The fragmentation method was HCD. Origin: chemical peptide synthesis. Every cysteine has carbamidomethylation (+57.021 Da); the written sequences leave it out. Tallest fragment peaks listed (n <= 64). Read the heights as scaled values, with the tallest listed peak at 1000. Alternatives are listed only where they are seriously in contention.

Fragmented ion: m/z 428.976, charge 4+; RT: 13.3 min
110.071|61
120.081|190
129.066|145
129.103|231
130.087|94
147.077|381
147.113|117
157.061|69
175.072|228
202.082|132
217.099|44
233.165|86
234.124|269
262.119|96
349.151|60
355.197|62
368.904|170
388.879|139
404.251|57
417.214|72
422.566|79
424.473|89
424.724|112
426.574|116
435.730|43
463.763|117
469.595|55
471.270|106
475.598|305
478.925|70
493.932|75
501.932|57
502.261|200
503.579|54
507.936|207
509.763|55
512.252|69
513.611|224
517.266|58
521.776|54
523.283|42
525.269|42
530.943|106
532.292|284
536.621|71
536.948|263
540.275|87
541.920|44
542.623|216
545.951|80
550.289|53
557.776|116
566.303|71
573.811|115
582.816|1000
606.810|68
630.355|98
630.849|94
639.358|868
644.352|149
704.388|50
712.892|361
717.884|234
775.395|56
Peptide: SSNFITHQRTHTGVK (confidence 99%)
Modified residues: none | Calculated monoisotopic mass: 1711.8754 Da | Explained intensity: 66% | Backbone bonds with an ion: 9 of 14 | Neutral mass: 1711.875 Da
Annotated peaks:
110.071|61 (imm H)
120.081|190 (imm F)
129.066|145 (?)
129.103|231 (y1-H2O)
130.087|94 (y1-NH3)
147.077|381 (a2)
147.113|117 (y1)
157.061|69 (b2-H2O)
175.072|228 (b2)
202.082|132 (int(SN))
217.099|44 (?)
233.165|86 (?)
234.124|269 (int(NF-CO))
262.119|96 (int(NF))
349.151|60 (int(SNF))
355.197|62 (y9³⁺)
368.904|170 (?)
388.879|139 (y10³⁺)
404.251|57 (y4)
417.214|72 (?)
422.566|79 (?)
424.473|89 (precursor-H2O⁴⁺)
424.724|112 (precursor-NH3⁴⁺)
426.574|116 (y11³⁺)
435.730|43 (?)
463.763|117 (y8²⁺)
469.595|55 (?)
471.270|106 (?)
475.598|305 (y12³⁺)
478.925|70 (?)
493.932|75 (?)
501.932|57 (?)
502.261|200 (?)
503.579|54 (?)
507.936|207 (?)
509.763|55 (?)
512.252|69 (?)
513.611|224 (y13³⁺)
517.266|58 (?)
521.776|54 (?)
523.283|42 (y9-H2O²⁺)
525.269|42 (?)
530.943|106 (?)
532.292|284 (y9²⁺)
536.621|71 (?)
536.948|263 (?)
540.275|87 (?)
541.920|44 (?)
542.623|216 (y14³⁺)
545.951|80 (?)
550.289|53 (?)
557.776|116 (?)
566.303|71 (?)
573.811|115 (y10-H2O²⁺)
582.816|1000 (y10²⁺)
606.810|68 (?)
630.355|98 (y11-H2O²⁺)
630.849|94 (y11-NH3²⁺)
639.358|868 (y11²⁺)
644.352|149 (?)
704.388|50 (?)
712.892|361 (y12²⁺)
717.884|234 (?)
775.395|56 (?)